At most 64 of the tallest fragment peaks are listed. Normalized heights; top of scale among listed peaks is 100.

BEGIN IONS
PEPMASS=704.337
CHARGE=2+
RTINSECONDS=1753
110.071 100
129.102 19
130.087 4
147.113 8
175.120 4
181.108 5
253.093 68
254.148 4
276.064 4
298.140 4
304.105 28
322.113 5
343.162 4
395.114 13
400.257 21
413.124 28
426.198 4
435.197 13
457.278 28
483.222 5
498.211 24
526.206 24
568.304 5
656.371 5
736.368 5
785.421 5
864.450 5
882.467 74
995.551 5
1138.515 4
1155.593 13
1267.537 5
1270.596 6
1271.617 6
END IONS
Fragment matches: y1 at 147.113, y4 at 400.257, y5 at 457.278, y7 at 656.371, y8 at 785.421, y9 at 882.467, y10 at 995.551, y11 at 1155.593, y12 at 1270.596, b2 at 253.093, b3 at 413.124, b4 at 526.206, y1-H2O at 129.102, y1-NH3 at 130.087, y6-NH3 at 568.304, y9-H2O at 864.450, b3-H2O at 395.114, a4 at 498.211, int. PGV at 254.148, int. DC(+57.02) at 276.064, int. PEA at 298.140, int. PEAQ at 426.198, int. PEAQG at 483.222, imm H at 110.071
Matches:
1. HDC(+57.02)IPEAQGPGVK (0.99)
Elemental formula: C59H94N18O20S
Explained intensity: 86%
Bonds covered: 9 of 12
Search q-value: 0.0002
Protein: Maltase (DPMN_083432, A0A9D3Y8W0)
Protein's organism: Dreissena polymorpha
Order not fixed by the main ion series: A7-Q8, P10-V12

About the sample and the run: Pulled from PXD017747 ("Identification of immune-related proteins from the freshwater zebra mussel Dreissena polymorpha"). The sample comes from Dreissena polymorpha. The protease used was trypsin. Measurements were performed with Q Exactive HF as the instrument.